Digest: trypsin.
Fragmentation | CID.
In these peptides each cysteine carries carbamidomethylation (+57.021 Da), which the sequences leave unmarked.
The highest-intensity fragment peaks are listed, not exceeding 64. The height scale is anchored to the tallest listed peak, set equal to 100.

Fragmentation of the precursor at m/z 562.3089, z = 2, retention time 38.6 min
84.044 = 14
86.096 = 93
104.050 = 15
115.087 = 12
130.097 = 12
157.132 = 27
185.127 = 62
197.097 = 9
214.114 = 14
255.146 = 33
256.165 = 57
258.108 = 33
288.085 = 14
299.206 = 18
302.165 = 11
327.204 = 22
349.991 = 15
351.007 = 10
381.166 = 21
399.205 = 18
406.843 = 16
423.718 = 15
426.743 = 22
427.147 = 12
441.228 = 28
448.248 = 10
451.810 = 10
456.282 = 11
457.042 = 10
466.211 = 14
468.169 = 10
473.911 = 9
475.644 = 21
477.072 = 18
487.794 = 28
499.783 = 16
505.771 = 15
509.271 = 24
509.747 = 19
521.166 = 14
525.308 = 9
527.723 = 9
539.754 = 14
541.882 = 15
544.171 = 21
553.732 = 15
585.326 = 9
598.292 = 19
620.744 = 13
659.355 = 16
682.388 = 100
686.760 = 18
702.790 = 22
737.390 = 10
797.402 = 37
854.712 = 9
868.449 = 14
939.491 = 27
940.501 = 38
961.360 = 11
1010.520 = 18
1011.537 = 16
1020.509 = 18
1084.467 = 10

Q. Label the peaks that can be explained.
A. 585.326 is y5; 682.388 is y6; 797.402 is y7; 399.205 is y7++; 868.449 is y8; 939.491 is y9; 1010.520 is y10; 505.771 is y10++; 185.127 is b2; 256.165 is b3; 327.204 is b4; 255.146 is y2-NH3; 157.132 is a2; 299.206 is a4; 258.108 is internal AAD; 84.044 is E-H2O immonium; 86.096 is L/I immonium

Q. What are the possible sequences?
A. IAAADPEIAPR 0.99